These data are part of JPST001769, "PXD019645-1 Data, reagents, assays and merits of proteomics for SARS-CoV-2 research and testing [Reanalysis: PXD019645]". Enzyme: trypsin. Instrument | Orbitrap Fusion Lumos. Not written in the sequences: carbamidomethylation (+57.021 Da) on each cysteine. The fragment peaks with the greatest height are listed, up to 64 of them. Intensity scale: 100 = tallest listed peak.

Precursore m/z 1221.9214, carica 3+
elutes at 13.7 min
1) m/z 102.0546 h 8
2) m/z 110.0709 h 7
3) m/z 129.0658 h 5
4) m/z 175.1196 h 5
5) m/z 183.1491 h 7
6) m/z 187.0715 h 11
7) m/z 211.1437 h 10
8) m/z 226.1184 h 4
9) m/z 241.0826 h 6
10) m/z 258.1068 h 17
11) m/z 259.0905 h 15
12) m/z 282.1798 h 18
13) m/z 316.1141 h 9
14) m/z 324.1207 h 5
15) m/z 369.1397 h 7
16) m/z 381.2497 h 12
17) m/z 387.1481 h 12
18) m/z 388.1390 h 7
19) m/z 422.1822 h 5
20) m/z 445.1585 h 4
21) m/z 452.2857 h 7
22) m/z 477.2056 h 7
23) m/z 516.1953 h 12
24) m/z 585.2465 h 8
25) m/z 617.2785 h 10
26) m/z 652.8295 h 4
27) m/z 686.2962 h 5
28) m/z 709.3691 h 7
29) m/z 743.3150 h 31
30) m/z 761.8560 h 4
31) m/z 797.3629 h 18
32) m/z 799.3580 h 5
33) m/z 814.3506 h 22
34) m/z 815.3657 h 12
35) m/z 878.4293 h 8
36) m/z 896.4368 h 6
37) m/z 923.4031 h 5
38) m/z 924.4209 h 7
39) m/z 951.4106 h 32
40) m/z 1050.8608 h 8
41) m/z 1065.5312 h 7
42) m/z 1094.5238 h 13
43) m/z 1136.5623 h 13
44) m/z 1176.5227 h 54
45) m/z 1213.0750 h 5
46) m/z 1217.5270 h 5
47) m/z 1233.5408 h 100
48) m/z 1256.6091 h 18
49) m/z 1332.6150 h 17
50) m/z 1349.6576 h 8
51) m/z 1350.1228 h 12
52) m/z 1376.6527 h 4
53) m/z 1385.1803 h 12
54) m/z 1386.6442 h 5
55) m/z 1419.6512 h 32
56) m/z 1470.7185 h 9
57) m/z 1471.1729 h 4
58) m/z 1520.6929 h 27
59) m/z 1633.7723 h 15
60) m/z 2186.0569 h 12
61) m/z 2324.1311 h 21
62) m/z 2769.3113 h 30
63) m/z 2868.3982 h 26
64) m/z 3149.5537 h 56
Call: AGEEEPLAVAWSTHGPADLVLTSVGPQHAGTYSCR, very high
Mods: only the fixed ones; Chemical formula: C159H243N45O53S; Theoretical neutral mass: 3662.7424 Da; Mass error: +0.0 ppm; Matched intensity: 64%; Bond coverage: 20 of 34; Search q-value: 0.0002; Order not shown by the fragments: A1-G2, P6-A8, A10-H14, G15-V20, P26-Q27, S33-C34
Identified fragments: {"imm(E)": 102.0546, "imm(H)": 110.0709, "b2": 129.0658, "y1": 175.1196, "int. PL-CO": 183.1491, "int. GE": 187.0715, "int. PL": 211.1437, "int. PQ": 226.1184, "int. EE-H2O": 241.0826, "b3": 258.1068, "int. EE": 259.0905, "int. PLA": 282.1798, "int. GEE": 316.1141, "b4-H2O": 369.1397, "int. PLAV": 381.2497, "b4": 387.1481, "y3": 422.1822, "int. GEEE": 445.1585, "int. PLAVA": 452.2857, "b5": 516.1953, "y4": 585.2465, "y11²⁺": 617.2785, "y5": 686.2962, "y6": 743.3150, "b8": 797.3629, "y7": 814.3506, "b9-H2O": 878.4293, "b9": 896.4368, "y8": 951.4106, "y10": 1176.5227, "y11": 1233.5408, "y12": 1332.6150, "y13": 1419.6512, "y14": 1520.6929, "y15": 1633.7723, "y21": 2186.0569}